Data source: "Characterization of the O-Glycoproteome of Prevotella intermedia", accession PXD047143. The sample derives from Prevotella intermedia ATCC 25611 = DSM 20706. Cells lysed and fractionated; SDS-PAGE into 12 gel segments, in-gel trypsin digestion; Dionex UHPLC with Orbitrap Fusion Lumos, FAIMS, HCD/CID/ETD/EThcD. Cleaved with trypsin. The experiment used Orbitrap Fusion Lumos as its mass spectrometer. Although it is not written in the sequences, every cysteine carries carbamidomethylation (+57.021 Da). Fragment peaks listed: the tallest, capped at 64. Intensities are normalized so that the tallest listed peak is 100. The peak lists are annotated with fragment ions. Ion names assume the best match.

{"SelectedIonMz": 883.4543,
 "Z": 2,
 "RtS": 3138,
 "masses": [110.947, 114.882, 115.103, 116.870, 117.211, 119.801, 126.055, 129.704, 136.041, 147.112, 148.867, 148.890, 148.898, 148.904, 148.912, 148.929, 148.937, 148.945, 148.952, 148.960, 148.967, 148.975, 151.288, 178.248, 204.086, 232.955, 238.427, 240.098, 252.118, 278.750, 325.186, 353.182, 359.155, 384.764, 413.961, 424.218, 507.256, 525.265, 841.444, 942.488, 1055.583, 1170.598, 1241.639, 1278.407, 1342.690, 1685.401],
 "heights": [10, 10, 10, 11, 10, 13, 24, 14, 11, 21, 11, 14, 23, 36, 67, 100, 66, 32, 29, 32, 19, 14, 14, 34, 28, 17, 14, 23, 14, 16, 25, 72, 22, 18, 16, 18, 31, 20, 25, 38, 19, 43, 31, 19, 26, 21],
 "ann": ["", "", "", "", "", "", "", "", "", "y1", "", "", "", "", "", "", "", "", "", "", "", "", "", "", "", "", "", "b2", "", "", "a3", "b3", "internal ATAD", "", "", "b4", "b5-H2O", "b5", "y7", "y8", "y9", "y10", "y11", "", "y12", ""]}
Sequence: [-18.0106]-EQIATADITSPYYALK - more likely than not, 75%
Neutral mass: 1764.894 Da